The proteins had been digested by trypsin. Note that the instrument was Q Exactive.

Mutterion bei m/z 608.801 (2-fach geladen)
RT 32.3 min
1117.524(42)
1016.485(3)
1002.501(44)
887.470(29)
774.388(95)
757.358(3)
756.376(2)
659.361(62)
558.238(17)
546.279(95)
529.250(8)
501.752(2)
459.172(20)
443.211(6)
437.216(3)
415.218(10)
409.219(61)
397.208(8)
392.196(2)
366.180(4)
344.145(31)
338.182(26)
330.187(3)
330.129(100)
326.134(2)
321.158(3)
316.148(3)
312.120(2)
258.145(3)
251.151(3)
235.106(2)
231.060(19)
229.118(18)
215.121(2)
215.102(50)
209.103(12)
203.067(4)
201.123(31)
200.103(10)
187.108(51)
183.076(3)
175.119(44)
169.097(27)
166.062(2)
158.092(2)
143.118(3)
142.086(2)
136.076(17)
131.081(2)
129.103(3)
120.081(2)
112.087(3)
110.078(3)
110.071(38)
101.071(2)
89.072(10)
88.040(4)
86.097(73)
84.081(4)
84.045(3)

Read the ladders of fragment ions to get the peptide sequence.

Precursor at m/z 608.801 and 2+, hence neutral mass 1215.587 Da.

From a start of water plus a proton (19.018), the y ions read from the C-terminal end:
y1 175.119: +156.101 = R
y2 338.182: +163.063 = Y
y3 409.219: +71.037 = A
y4 546.279: +137.060 = H
y5 659.361: +113.082 = L/I
y6 774.388: +115.027 = D
y7 887.470: +113.082 = L/I
y8 1002.501: +115.031 = D
y9 1117.524: +115.023 = D
How far from the last y ion to MH+? 99.07 = V

b ladder from the N-terminus, baseline proton = 1.007:
b2 215.102: +214.095 = maybe D + V; order not shown
b3 330.129: +115.027 = D
b4 443.211: +113.082 = L/I
b5 558.238: +115.027 = D

The match is the peptide VDDLDIHAYR. Its calculated mass is 1215.588 Da. The steps do not tell L from I, so the letters chosen there are not shown by the ladders.

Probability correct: 0.99
Assigned peaks:
b3: 330.129
y4: 546.279
y6: 774.388
L/I immonium: 86.097
y5: 659.361
y3: 409.219
a2: 187.108
b2: 215.102
y1: 175.119
y8: 1002.501
y9: 1117.524
H immonium: 110.071
internal-DL-CO: 201.123
internal-DDL: 344.145
y7: 887.470
y2: 338.182
internal-DDLD: 459.172
internal-DD: 231.060
internal-DL: 229.118
Y immonium: 136.076
b5: 558.238
internal-HA: 209.103
a4: 415.218
y4-NH3: 529.250
b4: 443.211
D immonium: 88.040
internal-DD-CO: 203.067
R-NH3 immonium: 112.087
y5^2: 330.187
y6-NH3: 757.358
y2-NH3: 321.158
internal-IH: 251.151
internal-DIHA: 437.216
y6-H2O: 756.376
y8^2: 501.752
y1-NH3: 158.092
internal-AY: 235.106
y3-NH3: 392.196
b3-H2O: 312.120